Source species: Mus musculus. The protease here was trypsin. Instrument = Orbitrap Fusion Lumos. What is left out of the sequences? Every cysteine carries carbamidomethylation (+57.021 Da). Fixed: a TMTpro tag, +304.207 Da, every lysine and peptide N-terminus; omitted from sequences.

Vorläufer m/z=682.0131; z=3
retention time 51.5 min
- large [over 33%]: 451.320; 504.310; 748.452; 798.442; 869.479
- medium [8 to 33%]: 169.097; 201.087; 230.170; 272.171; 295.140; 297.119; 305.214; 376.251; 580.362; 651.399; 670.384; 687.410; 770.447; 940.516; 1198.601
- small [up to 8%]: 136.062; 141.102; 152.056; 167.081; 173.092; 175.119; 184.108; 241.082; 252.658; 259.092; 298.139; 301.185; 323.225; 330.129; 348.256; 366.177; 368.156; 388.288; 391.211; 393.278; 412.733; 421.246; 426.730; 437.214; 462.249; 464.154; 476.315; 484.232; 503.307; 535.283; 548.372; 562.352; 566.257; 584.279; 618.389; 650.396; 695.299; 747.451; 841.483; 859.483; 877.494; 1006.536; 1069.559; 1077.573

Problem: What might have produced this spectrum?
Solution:
  AQPS(+79.97)QAAEEPAEK 99%

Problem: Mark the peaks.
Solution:
504.310	b2+
748.452	y4+
869.479	b6-H3PO4+
798.442	b5-H3PO4+
451.320	y1+
580.362	y2+
651.399	y3+
940.516	b7-H3PO4+
376.251	b1+
670.384	b4-H3PO4+
305.214	whole tag
169.097	int PA
1198.601	b9-H3PO4+
201.087	int AE
141.102	int PA-CO
1069.559	b8-H3PO4+
476.315	a2+
859.483	y5-H2O+
259.092	int EE
877.494	y5+
562.352	y2-H2O+
241.082	int EE-H2O
1006.536	y6+
173.092	int AE-CO
298.139	int EPA
330.129	int AEE
348.256	a1+
464.154	int PS(+79.97)QA
1077.573	y7+

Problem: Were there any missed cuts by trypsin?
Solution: No site was missed.